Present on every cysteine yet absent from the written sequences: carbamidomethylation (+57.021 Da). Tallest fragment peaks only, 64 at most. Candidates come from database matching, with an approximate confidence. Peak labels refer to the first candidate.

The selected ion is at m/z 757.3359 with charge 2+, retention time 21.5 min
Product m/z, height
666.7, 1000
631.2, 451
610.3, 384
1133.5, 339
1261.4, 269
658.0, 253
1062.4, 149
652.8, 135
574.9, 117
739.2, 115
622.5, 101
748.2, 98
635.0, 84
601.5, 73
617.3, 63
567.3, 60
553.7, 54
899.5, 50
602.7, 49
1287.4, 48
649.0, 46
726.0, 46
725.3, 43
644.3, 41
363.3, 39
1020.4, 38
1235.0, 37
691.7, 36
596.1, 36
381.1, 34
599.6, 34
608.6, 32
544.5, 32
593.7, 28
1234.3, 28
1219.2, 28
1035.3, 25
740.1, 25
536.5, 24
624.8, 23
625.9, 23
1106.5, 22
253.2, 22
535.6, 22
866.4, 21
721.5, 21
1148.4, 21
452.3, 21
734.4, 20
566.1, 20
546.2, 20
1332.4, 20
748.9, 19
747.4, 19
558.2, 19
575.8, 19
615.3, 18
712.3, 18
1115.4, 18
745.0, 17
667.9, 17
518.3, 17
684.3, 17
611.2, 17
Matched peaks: [(253.2, "y2"), (452.3, "y4"), (615.3, "y5"), (1287.4, "y11"), (644.3, "y11^2"), (899.5, "b8"), (1062.4, "b9"), (1133.5, "b10"), (1261.4, "b11"), (631.2, "b11^2"), (666.7, "b12^2"), (734.4, "b7-H2O"), (658.0, "b12-H2O^2"), (748.2, "prec-H2O^2")]
Putative peptide: IIGDHTDM(+15.99)YAQAY (almost certain)
Modified residues: oxidation on M8
Elemental formula: C66H96N16O23S
Precursor error: +1.2 ppm
Intensity explained: 55%
Backbone bonds with an ion: 6 of 12
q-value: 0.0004
Organism: Anaerotignum neopropionicum
Measured neutral mass: 1512.657 Da
Peptide ends: one end was not made by the enzyme
Residues whose order the peaks leave open: G3-M8

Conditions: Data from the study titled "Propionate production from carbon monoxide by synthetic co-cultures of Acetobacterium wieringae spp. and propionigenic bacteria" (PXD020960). Organisms in this study: Acetobacterium wieringae and Anaerotignum neopropionicum DSM 3847. Recorded for this sample: strain: Acetobacterium wieringae strain JM + Anaerotignum neopropionicum DSM 3847; material: cell pellet; treatment: carbon monoxide with 20 mM acetate; medium: basal medium with 1 mM formate, 0.1 g/L yeast extract, 20 mM acetate, CO/N2/CO2 (50:30:20) headspace; time: day 4; extract: SDS lysate, in-gel trypsin digest; fraction: gel slice 1. The digestion used trypsin. Precursors were fragmented using CID; instrument: LTQ Orbitrap. Fragments were measured at unit resolution, so match them within 0.5 m/z.